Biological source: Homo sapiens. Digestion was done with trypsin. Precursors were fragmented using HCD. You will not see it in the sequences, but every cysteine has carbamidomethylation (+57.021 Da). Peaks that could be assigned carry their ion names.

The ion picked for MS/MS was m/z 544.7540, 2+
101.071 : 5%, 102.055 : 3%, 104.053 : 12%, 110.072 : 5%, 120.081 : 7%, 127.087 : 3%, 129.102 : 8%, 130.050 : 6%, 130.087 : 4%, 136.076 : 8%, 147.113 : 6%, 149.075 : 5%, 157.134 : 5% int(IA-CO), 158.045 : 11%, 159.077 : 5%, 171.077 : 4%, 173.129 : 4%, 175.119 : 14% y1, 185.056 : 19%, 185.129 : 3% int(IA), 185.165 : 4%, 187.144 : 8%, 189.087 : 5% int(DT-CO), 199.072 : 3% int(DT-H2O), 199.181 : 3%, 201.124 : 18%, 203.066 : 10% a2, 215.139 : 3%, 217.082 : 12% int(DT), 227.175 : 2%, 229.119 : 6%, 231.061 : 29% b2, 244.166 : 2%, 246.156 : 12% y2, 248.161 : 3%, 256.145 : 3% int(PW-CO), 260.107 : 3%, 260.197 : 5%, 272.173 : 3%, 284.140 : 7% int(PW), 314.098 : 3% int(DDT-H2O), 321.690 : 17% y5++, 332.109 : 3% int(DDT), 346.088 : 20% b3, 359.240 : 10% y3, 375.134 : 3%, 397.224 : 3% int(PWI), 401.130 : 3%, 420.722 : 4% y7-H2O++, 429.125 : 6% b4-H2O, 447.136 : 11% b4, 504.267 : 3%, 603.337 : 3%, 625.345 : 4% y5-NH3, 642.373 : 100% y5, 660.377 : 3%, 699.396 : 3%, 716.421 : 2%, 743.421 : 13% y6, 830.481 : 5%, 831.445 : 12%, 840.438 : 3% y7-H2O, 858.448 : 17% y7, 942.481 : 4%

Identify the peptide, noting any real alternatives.
N(deam)DDTPWIAR
Estimated confidence: very high

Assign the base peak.
You are looking at y5 at m/z 642.373, which corresponds to the last 5 residues (PWIAR), charge 1+.

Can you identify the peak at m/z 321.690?
m/z 321.690 = y5++; the last 5 residues (PWIAR), charge 2+.